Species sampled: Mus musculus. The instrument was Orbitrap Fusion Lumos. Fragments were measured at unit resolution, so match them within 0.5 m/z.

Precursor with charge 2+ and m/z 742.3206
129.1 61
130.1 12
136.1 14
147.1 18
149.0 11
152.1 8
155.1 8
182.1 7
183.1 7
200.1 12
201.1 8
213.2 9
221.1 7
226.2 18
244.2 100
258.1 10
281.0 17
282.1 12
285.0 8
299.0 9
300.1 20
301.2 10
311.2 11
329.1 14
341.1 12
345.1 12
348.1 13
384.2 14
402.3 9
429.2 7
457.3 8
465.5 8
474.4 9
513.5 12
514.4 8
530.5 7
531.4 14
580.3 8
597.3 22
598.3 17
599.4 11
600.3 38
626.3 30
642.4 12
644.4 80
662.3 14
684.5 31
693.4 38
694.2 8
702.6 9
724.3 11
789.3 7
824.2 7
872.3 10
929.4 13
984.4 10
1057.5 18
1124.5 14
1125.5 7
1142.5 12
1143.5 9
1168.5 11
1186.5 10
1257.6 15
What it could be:
1. KAEGAGT[+79.9663]EEEGTPK [high]
Calculated mass: 1482.6239 Da
Precursor error: +1.8 ppm
Cleavages seen: 10 of 13
Protein match: Brain acid soluble protein 1 (Basp1, Q91XV3)
Protein positions: 25-38
Species: Mus musculus
Residues whose order the peaks leave open: K1-A2, G4-A5, G6-T7
Identified fragments: y(1)-H2O at 129.1, y(1) at 147.1, b(2)-H2O at 182.1, b(2)-NH3 at 183.1, b(2) at 200.1, y(2)-H2O at 226.2, y(2) at 244.2, b(3)-H2O at 311.2, b(3) at 329.1, y(3) at 345.1, b(7)++ at 348.1, y(4)-H2O at 384.2, y(4) at 402.3, a(5) at 429.2, b(5) at 457.3, y(9)-H3PO4++ at 465.5, y(5) at 531.4, b(7)-H3PO4 at 597.3, p-H3PO4++ at 693.4, y(7) at 789.3, b(8) at 824.2, y(8)-H3PO4 at 872.3, y(9)-H3PO4 at 929.4, b(10)-H3PO4 at 984.4, y(11)-H3PO4 at 1057.5, b(12)-H3PO4 at 1142.5, b(12)-H3PO4 isotope at 1143.5, y(12)-H3PO4 at 1186.5, y(13)-H3PO4 at 1257.6